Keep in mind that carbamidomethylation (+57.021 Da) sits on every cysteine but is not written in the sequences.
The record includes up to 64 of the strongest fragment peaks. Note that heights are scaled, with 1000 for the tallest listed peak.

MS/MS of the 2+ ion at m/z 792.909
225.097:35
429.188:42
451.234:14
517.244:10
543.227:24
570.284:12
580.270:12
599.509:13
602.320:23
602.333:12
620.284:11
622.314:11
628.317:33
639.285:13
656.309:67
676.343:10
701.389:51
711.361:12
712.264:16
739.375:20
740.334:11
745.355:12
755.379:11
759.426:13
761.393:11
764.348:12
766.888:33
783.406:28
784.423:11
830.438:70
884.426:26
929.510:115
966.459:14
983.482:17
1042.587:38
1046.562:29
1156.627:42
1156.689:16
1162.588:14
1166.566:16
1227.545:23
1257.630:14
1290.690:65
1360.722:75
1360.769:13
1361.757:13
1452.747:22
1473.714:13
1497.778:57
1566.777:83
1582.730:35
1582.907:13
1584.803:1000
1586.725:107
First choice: SHGFNIVEVGEQIR
Confidence in the match: confident
Also possible: none close
Modifications: none
Calculated monoisotopic mass: 1583.8056 Da
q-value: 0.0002
Species: Escherichia coli
Observed mass: 1583.803 Da
Peptide ends: one end was not made by the enzyme
Assignments: {"225.10": "b2", "429.19": "b4", "543.23": "b5", "602.32": "y5", "628.32": "a6", "639.29": "b6-NH3", "656.31": "b6", "701.39": "y6", "755.38": "b7", "830.44": "y7", "884.43": "b8", "929.51": "y8", "966.46": "b9-NH3", "983.48": "b9", "1042.59": "y9", "1156.63": "y10", "1360.72": "y12", "1497.78": "y13", "1584.80": "precursor"}

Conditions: The study covers Saccharomyces cerevisiae and Escherichia coli str. K-12 substr. W3110. The study develops a workflow to enrich newly synthesised proteins labelled by BONCAT (azidohomoalanine) using click chemistry and streptavidin affinity capture for metaproteomics. It was tested on a mixture of AHA-labelled E. coli shifted from glucose to lactose and unlabelled yeast. It was then applied to a laboratory biogas reactor community shifted from glucose to ethanol. Recorded for this sample: extract: newly synthesised protein eluate (amino acid-blocked streptavidin beads). Protease for the digest: trypsin. The data come from Bruker Daltonics timsTOF series.